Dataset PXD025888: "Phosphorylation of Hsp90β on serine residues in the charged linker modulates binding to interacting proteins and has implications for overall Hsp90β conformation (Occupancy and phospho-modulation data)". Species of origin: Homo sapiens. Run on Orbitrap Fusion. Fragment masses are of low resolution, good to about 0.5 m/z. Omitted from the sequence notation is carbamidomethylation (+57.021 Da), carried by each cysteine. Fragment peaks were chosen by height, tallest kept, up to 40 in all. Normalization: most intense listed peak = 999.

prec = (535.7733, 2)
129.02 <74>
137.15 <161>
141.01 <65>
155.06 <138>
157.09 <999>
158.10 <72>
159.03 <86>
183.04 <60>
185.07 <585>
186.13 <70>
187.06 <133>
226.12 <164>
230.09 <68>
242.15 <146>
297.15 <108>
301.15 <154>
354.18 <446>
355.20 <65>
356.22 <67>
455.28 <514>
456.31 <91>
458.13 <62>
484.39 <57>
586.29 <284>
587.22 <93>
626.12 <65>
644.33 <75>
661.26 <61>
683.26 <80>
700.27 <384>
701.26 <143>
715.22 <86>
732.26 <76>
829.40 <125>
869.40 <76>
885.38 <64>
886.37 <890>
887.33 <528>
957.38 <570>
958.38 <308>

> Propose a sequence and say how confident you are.
LAGENMTGAAK[Label:13C(6)15N(2)] [very strong, 99%]

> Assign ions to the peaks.
137.15 [y1-H2O]; 155.06 [y1]; 157.09 [a2]; 185.07 [b2]; 226.12 [y2]; 242.15 [b3]; 297.15 [y3]; 354.18 [y4]; 355.20 [y4 iso1]; 455.28 [y5]; 456.31 [y5 iso1]; 586.29 [y6]; 587.22 [y6 iso1]; 683.26 [y7-NH3]; 700.27 [y7]; 701.26 [y7 iso1]; 829.40 [y8]; 869.40 [y9-NH3]; 886.37 [y9]; 887.33 [y9 iso1]; 957.38 [y10]; 958.38 [y10 iso1]